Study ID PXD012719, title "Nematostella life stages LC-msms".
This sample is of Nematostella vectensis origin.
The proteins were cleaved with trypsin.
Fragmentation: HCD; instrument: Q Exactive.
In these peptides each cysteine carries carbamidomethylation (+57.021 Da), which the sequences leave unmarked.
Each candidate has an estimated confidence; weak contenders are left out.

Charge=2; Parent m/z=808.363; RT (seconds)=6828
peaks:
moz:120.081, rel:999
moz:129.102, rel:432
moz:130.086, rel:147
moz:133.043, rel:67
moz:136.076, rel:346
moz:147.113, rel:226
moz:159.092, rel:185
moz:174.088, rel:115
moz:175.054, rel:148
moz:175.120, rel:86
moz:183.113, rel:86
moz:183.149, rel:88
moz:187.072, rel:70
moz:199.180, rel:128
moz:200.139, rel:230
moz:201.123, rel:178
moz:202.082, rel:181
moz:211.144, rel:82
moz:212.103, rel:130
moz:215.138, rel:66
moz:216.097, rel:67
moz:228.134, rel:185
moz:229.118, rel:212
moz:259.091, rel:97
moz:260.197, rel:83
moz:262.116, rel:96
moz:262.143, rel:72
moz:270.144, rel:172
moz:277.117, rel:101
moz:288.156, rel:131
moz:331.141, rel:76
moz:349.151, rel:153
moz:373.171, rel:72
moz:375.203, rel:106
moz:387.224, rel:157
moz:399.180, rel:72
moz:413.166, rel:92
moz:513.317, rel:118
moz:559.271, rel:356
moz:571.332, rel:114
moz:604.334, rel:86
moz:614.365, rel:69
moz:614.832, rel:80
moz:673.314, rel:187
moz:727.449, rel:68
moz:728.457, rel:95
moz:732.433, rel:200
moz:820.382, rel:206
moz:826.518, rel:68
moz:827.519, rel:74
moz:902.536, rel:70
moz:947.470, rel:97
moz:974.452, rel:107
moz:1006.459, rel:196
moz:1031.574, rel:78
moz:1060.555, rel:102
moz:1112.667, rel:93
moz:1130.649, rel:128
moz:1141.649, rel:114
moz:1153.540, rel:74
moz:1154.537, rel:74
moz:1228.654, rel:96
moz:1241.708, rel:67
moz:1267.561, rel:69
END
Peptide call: NSFNFWFNPAEDK
Certainty: 0.99
Molecular formula: C76H98N18O22
Calculated monoisotopic mass: 1614.7103 Da
Share of listed intensity explained: 43%
Taxon: Nematostella vectensis
Order not shown by the fragments: N1-S2, P9-E11
Assigned peaks: y(1) = 147.113 | y(2) = 262.143 | y(5) = 559.271 | y(6) = 673.314 | y(7) = 820.382 | y(8) = 1006.459 | y(9) = 1153.540 | y(10) = 1267.561 | b(2) = 202.082 | b(3) = 349.151 | y(1)-H2O = 129.102 | y(1)-NH3 = 130.086 | y(3)-H2O = 373.171 | b(3)-H2O = 331.141 | a(2) = 174.088 | PAED internal = 413.166 | immonium F = 120.081 | immonium W = 159.092 | y(9) isotope = 1154.537
Probable second peptide in the scan: NLFQGDIVLTPLQR [z=2] - y(1) = 175.120 | b(2) = 228.134 | b(3) = 375.203 | y(4) = 513.317 | y(5) = 614.365 | y(6) = 727.449 | y(7) = 826.518